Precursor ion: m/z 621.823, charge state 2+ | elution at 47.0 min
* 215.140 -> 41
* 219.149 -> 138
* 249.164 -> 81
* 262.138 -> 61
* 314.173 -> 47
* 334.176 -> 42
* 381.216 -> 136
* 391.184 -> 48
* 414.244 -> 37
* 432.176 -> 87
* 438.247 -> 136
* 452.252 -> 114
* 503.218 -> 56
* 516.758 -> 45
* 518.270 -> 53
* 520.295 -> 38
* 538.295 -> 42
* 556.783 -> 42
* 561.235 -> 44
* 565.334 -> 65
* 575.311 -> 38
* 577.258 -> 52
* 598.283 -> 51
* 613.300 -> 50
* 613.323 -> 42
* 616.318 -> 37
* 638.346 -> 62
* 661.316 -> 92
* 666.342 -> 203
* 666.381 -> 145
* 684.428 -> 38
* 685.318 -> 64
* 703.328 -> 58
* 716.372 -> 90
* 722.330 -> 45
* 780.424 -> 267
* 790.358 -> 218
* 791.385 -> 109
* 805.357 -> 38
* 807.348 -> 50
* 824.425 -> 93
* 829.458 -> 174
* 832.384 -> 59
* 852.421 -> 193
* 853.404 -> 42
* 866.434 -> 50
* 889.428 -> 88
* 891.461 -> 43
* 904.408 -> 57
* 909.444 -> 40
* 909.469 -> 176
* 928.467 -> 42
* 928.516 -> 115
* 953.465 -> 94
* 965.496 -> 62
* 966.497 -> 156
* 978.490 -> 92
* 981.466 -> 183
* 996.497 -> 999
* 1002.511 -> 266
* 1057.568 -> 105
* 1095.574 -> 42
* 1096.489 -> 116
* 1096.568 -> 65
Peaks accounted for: 381.216 -> y3 | 452.252 -> y4 | 565.334 -> y5 | 666.381 -> y6 | 780.424 -> y7 | 909.469 -> y8 | 996.497 -> y9 | 1095.574 -> y10 | 334.176 -> b3 | 577.258 -> b5 | 791.385 -> b7 | 891.461 -> y8-H2O | 978.490 -> y9-H2O | 219.149 -> a2 | 613.300 -> parent-NH3^2 | 432.176 -> internal SENT
Best candidate: FVSENTLASFK
P(correct): 99%
Modified residues: none; Chemical formula: C57H87N13O18; Neutral mass: 1241.631 Da
Another precursor seems to contribute: LQLVEEDLER/2 at m/z 622.33, with 661.316 -> y5 | 790.358 -> y6 | 889.428 -> y7 | 1002.511 -> y8

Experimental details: The origin of the sample is Adineta vaga. Sample details: material: whole animal soluble protein extract. Enzyme used for proteolysis: trypsin. Recorded on timsTOF Pro.